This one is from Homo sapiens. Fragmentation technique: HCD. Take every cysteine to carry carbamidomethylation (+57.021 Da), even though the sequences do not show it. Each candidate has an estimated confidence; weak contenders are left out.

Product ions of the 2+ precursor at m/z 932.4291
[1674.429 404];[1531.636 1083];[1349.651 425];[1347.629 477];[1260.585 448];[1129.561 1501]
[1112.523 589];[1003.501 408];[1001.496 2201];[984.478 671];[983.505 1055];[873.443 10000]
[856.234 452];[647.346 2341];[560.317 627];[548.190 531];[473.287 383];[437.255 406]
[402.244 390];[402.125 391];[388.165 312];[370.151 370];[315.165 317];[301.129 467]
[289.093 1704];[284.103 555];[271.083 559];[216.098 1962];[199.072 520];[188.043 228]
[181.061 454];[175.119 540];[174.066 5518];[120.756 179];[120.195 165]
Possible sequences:
1. SQVWSM(ox)QQPESSANIR 75%
2. SQVW(ox)SMQQPESSANIR 15%
The doubt is over which residue is modified.
Source protein: Fc receptor-like protein 2 (FCRL2, Q96LA5)
Organism: Homo sapiens
Peak annotations for the first candidate:
[1674.429 404] (?);[1531.636 1083] (?);[1349.651 425] (?);[1347.629 477] (?);[1260.585 448] (?);[1129.561 1501] (y10)
[1112.523 589] (y10-NH3);[1003.501 408] (?);[1001.496 2201] (y9);[984.478 671] (y9-NH3);[983.505 1055] (y9-H2O);[873.443 10000] (y8)
[856.234 452] (?);[647.346 2341] (y6);[560.317 627] (y5);[548.190 531] (?);[473.287 383] (y4);[437.255 406] (?)
[402.244 390] (y3);[402.125 391] (?);[388.165 312] (?);[370.151 370] (?);[315.165 317] (b3);[301.129 467] (?)
[289.093 1704] (?);[284.103 555] (?);[271.083 559] (?);[216.098 1962] (b2);[199.072 520] (b2-NH3);[188.043 228] (?)
[181.061 454] (?);[175.119 540] (y1);[174.066 5518] (?);[120.756 179] (?);[120.195 165] (?)